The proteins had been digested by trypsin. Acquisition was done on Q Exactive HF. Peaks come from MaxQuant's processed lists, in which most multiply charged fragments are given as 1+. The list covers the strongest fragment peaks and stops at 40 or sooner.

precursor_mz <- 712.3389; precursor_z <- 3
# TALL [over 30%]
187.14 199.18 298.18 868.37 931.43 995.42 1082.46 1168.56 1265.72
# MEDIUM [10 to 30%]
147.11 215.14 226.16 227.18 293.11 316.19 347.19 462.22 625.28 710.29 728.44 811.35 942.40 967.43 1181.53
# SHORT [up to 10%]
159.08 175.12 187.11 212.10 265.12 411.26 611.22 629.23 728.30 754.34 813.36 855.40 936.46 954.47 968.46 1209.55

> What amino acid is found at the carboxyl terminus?
That is lysine (K).

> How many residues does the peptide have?
Its length is 19 residues.

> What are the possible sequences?
LLETC[+57.0215]HTVVDVGGEYDAEK
Estimated confidence: 99%

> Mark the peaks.
- y8, 868.37
- a2, 199.18
- b10, 1168.56
- y10, 1082.46
- y11, 1181.53
- y7, 811.35
- b2, 227.18
- y5, 625.28
- y3, 347.19
- y4, 462.22
- y1, 147.11
- internal EY, 293.11
- b8, 954.47
- internal EY-28, 265.12
- b8-18, 936.46
- b7, 855.40